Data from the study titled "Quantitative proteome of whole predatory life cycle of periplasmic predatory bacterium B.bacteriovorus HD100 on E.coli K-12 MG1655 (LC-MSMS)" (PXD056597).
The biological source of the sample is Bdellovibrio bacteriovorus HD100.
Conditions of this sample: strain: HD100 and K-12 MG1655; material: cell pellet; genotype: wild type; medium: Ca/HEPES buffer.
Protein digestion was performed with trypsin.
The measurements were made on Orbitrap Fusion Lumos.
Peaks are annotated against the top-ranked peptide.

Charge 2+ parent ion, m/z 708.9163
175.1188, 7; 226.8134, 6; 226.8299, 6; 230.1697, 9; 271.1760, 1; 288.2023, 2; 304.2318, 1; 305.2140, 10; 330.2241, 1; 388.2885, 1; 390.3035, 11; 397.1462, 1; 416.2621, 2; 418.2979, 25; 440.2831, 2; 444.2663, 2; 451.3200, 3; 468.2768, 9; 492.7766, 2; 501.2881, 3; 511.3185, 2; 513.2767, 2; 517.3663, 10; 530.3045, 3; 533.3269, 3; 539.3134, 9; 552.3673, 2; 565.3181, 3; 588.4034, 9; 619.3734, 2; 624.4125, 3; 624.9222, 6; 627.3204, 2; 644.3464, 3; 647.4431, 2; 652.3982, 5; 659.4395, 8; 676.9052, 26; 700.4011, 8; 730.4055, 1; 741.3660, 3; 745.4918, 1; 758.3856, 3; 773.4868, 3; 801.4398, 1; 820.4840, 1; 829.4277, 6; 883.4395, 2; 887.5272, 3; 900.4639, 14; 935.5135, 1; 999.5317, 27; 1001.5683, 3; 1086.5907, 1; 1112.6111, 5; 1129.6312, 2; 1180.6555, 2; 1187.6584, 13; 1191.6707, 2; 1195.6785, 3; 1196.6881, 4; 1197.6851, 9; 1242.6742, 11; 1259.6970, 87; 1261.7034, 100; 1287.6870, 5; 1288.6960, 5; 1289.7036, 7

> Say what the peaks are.
175.12 = y1; 288.20 = y2; 416.26 = y3; 530.30 = y4; 644.35 = y5; 758.39 = y6; 829.43 = y7; 900.46 = y8; 999.53 = y9; 418.30 = b1; 517.37 = b2; 588.40 = b3; 659.44 = b4; 773.49 = b5; 887.53 = b6; 1001.57 = b7; 1129.63 = b8; 271.18 = y2-NH3; 513.28 = y4-NH3; 627.32 = y5-NH3; 741.37 = y6-NH3; 883.44 = y8-NH3; 1112.61 = b8-NH3; 390.30 = a1; 745.49 = a5; 700.40 = precursor-NH3^2+; 305.21 = whole tag

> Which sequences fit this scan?
* (tmtpro)-IVAANNNQLR [almost certain]

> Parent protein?
YARHG domain-containing protein (Bd2480, Q6MKC2), residues 275 to 284.